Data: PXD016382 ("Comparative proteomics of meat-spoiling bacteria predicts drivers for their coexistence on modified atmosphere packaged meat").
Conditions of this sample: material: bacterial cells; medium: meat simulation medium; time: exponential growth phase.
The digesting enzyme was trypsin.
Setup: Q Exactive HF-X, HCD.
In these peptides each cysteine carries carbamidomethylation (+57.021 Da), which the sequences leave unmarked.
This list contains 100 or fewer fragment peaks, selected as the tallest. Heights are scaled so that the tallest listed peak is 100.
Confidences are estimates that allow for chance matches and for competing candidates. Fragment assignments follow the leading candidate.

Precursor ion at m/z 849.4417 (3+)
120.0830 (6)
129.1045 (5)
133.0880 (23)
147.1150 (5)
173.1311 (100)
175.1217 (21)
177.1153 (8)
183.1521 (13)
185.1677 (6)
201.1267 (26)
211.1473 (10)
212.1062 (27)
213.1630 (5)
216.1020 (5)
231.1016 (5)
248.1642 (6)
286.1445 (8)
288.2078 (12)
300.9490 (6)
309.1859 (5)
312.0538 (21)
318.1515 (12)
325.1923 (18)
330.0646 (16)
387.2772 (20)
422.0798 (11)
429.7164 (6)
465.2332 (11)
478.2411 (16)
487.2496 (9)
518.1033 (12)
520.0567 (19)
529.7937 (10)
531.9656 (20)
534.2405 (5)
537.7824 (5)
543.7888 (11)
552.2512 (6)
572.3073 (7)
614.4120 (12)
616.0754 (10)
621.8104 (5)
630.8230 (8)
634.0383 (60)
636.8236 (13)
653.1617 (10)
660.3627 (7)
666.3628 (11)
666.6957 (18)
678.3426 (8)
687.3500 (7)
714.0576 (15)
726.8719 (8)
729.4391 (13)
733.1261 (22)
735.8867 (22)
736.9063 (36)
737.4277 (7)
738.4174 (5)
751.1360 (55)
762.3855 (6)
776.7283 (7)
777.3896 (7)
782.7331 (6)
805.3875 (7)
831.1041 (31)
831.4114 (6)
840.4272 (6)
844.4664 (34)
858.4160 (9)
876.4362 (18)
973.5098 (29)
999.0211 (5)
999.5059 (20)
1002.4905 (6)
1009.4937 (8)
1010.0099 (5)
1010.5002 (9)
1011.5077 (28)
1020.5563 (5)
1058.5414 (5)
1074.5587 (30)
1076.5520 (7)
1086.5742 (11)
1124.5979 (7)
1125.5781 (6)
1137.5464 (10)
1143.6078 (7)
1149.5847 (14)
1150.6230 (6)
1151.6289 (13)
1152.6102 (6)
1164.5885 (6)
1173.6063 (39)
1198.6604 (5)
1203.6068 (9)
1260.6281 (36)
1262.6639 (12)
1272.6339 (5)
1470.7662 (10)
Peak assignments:
a2	173.1311
y1	175.1217
b2	201.1267
internal-STP	286.1445
y2	288.2078
internal-IPN	325.1923
y3	387.2772
y9++	537.7824
internal-PHEST	552.2512
y5	614.4120
y11-H2O++	621.8104
y11++	630.8230
y6	729.4391
y13++	735.8867
y21+++	782.7331
y7	844.4664
y8	973.5098
y18++	1011.5077
b10-H2O	1058.5414
y9	1074.5587
b10	1076.5520
y21-H2O++	1164.5885
b11	1173.6063
y10	1203.6068
y11	1260.6281
y13	1470.7662
Candidate: SIPNIPHESTPIGETEDDNIVIR - almost certain
Molecular formula: C109H176N30O40
Theoretical neutral mass: 2545.2660 Da
Precursor mass error: +14.6 ppm
Explained intensity: 37%